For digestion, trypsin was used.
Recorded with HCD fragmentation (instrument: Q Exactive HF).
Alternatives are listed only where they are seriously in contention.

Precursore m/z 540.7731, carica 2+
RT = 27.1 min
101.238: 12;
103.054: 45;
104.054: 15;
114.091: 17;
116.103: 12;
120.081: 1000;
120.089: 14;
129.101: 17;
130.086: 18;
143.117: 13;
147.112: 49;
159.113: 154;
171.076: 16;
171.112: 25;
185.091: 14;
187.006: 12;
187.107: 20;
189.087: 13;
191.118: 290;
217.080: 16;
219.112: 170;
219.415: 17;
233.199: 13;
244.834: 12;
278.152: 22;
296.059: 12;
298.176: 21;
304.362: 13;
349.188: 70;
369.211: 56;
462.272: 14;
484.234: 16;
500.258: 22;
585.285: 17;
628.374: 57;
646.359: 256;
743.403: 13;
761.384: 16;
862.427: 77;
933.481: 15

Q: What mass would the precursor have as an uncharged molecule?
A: The m/z less the proton mass (1.00728), all multiplied by 2, is 1079.532 Da.

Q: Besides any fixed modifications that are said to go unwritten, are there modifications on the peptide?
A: None.

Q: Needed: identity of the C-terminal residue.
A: K, lysine.

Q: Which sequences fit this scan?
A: FATDPSLAMK - almost certain

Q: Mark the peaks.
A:
  120.081 immonium F
  191.118 a2
  646.359 y6
  219.112 b2
  862.427 y8
  349.188 y3
  369.211 PSLA internal
  147.112 y1
  278.152 y2
  298.176 PSL internal
  130.086 y1-NH3
  129.101 y1-H2O
  217.080 TD internal
  761.384 y7
  104.054 immonium M
  185.091 PS internal
  462.272 y4
  189.087 TD-CO internal

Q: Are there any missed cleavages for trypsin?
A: None.

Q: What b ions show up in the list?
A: b2.

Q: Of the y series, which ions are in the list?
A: y1, y2, y3, y4, y6, y7 and y8.